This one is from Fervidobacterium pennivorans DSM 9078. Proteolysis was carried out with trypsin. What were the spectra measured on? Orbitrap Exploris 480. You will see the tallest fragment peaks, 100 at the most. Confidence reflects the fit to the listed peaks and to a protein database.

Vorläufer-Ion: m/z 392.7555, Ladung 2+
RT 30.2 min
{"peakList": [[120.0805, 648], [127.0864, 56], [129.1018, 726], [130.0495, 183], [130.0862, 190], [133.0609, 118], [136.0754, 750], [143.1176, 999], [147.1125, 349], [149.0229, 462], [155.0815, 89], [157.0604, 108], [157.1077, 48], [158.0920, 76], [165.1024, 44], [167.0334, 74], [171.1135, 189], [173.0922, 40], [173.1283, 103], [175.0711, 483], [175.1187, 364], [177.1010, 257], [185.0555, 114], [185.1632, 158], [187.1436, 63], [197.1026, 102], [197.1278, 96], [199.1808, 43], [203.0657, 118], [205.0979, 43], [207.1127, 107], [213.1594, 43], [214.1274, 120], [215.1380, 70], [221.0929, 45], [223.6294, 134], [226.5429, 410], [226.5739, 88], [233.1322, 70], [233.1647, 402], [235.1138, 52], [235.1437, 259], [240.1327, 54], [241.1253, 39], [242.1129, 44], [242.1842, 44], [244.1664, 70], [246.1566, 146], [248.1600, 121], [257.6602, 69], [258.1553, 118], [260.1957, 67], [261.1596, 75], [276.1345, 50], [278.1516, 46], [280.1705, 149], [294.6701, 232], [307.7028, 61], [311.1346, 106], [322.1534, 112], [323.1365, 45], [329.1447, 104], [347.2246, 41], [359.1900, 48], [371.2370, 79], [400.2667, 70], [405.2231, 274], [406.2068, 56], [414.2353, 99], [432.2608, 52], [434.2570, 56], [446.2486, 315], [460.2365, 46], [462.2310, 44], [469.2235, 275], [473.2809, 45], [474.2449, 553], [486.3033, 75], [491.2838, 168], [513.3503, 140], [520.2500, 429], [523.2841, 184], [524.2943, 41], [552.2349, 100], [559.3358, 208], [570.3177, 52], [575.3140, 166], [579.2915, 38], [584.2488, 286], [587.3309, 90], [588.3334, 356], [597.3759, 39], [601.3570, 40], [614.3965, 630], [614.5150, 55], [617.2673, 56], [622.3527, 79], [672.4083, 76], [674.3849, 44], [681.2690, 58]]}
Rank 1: GITIRPK
Estimated confidence: 0.65
Other possibilities: none close
Neutral mass: 783.496 Da
Peak assignments: 129.10 y1-H2O+, 130.09 y1-NH3+, 143.12 a2+, 147.11 y1+, 171.11 b2+, 244.17 y2+, 307.70 y5++, 400.27 y3+, 513.35 y4+, 597.38 y5-NH3+, 614.40 y5+